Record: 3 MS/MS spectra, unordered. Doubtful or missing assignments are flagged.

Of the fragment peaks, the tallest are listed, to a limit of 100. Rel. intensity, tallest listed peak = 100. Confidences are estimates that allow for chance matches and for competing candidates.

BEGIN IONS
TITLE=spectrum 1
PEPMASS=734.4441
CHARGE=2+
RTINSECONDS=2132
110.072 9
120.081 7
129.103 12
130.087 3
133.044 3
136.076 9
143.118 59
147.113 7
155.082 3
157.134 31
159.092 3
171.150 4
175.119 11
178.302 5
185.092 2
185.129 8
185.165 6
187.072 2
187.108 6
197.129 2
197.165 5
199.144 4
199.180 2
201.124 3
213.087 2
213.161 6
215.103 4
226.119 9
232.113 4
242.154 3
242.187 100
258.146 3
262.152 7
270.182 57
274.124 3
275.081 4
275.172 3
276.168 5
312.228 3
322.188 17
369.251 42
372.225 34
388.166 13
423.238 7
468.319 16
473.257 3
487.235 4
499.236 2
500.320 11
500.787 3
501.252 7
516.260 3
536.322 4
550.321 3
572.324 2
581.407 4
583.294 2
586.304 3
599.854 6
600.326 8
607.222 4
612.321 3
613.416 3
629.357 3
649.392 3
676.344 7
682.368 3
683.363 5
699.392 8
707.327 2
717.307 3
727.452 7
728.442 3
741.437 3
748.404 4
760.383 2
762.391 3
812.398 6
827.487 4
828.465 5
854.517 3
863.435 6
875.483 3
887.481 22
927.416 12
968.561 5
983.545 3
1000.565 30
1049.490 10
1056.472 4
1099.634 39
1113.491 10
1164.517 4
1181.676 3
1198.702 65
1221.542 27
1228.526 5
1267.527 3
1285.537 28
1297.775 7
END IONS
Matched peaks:
y(1): 147.113
y(2): 275.172
y(3): 372.225
y(4): 500.320
y(6): 727.452
y(7): 887.481
y(8): 1000.565
y(8)++: 500.787
y(9): 1099.634
y(9)++: 550.321
y(10): 1198.702
y(10)++: 599.854
y(11): 1297.775
y(11)++: 649.392
b(2): 270.182
b(3): 369.251
b(4): 468.319
b(5): 581.407
b(6): 741.437
b(8): 968.561
y(1)-H2O: 129.103
y(1)-NH3: 130.087
y(2)-NH3: 258.146
y(8)-NH3: 983.545
y(10)-NH3: 1181.676
a(1): 143.118
a(2): 242.187
int. VV-CO: 171.150
int. VL-CO: 185.165
int. VV: 199.144
int. VL: 213.161
int. PQ: 226.119
int. LC[Carbamidomethyl]: 274.124
int. C[Carbamidomethyl]N: 275.081
int. VVL: 312.228
int. LC[Carbamidomethyl]N: 388.166
int. VLC[Carbamidomethyl]N: 487.235
int. LC[Carbamidomethyl]NL: 501.252
int. C[Carbamidomethyl]NLK: 516.260
imm. C(cam): 133.044
Best match: [Carbamidomethyl]-LVVVLC[Carbamidomethyl]NLKPQK
Est. probability: 80%
Lower-ranked matches: none

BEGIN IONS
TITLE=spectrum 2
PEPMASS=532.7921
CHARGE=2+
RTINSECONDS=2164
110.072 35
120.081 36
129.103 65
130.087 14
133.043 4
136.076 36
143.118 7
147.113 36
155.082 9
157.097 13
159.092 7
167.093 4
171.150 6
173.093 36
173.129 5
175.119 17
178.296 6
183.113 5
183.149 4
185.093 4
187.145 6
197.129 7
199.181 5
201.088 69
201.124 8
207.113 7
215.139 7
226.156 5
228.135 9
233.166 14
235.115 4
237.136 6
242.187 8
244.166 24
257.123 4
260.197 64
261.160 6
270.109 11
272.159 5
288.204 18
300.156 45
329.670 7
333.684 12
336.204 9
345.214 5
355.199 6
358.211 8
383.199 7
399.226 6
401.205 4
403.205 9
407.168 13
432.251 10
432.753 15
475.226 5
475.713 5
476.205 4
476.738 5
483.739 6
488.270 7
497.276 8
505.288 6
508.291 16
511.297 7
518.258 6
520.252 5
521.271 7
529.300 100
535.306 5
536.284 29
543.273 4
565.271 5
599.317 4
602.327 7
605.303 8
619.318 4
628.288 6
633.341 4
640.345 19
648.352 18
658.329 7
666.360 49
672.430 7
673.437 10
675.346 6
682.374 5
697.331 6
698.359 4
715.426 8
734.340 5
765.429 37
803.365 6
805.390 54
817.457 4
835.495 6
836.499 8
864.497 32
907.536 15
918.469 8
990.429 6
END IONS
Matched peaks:
y(1): 147.113
y(2): 260.197
y(4): 432.251
y(5): 529.300
y(6): 666.360
y(6)++: 333.684
y(7): 765.429
y(8): 864.497
y(8)++: 432.753
y(9)++: 497.276
b(2): 201.088
b(3): 300.156
b(4): 399.226
b(5): 536.284
b(6): 633.341
b(8): 805.390
b(9): 918.469
y(1)-H2O: 129.103
y(1)-NH3: 130.087
y(2)-H2O: 242.187
y(6)-H2O: 648.352
y(9)-H2O++: 488.270
a(2): 173.093
a(3): 272.159
a(5): 508.291
int. PG: 155.082
int. VH: 237.136
int. PGD: 270.109
int. VVH: 336.204
int. HPGD: 407.168
imm. H: 110.072
Best match: AEVVHPGDLK
Est. probability: 99%
Lower-ranked matches: none
Elemental formula: C47H77N13O15 | Theoretical neutral mass: 1063.5662 Da | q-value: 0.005 | From protein: Tyrosine--tRNA ligase, cytoplasmic (YARS1, P54577)

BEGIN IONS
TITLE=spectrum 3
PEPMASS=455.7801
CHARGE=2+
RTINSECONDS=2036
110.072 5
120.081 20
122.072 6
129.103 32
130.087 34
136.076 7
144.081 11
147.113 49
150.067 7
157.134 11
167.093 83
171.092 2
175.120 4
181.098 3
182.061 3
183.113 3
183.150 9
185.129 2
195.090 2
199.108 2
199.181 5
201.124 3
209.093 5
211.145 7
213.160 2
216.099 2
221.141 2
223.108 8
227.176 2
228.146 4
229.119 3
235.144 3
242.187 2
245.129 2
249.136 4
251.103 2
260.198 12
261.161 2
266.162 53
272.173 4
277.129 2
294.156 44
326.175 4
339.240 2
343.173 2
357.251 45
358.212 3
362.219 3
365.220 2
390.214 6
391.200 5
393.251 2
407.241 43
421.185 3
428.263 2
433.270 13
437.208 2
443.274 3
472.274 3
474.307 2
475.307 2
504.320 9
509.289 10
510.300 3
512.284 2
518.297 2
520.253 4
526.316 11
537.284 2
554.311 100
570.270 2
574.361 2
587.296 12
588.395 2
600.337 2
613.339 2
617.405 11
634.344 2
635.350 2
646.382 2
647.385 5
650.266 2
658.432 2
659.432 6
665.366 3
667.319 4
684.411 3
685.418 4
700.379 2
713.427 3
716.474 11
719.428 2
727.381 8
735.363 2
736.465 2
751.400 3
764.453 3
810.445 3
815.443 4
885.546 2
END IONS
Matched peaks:
y(1): 147.113
y(2): 260.198
y(3): 357.251
y(4): 504.320
y(5): 617.405
y(6): 716.474
b(1): 195.090
b(2): 294.156
b(3): 407.241
b(4): 554.311
b(6): 764.453
y(1)-H2O: 129.103
y(1)-NH3: 130.087
y(2)-H2O: 242.187
y(3)-H2O: 339.240
a(1): 167.093
a(2): 266.162
a(4): 526.316
int. PL-CO: 183.150
int. PL: 211.145
int. VL: 213.160
int. FP: 245.129
int. LF: 261.161
int. LFP: 358.212
imm. H: 110.072
imm. F: 120.081
Best match: [Carbamidomethyl]-HVLFPLK
Est. probability: 60%
Lower-ranked matches: H[Carbamidomethyl]VLFPLK, probability 30%
From protein: Tyrosine--tRNA ligase, cytoplasmic (YARS1, P54577)

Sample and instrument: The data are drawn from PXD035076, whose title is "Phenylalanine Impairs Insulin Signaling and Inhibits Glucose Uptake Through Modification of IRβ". Source species: Homo sapiens. Sample conditions: strain: HepG2; material: cells; genotype: ectopic expression of FLAG-tagged insulin receptor; extract: anti-FLAG immunoprecipitation of insulin receptor, on-bead trypsin digest. The protein sample was treated with trypsin for digestion. Fragmentation by HCD; spectra measured on Orbitrap Fusion Lumos.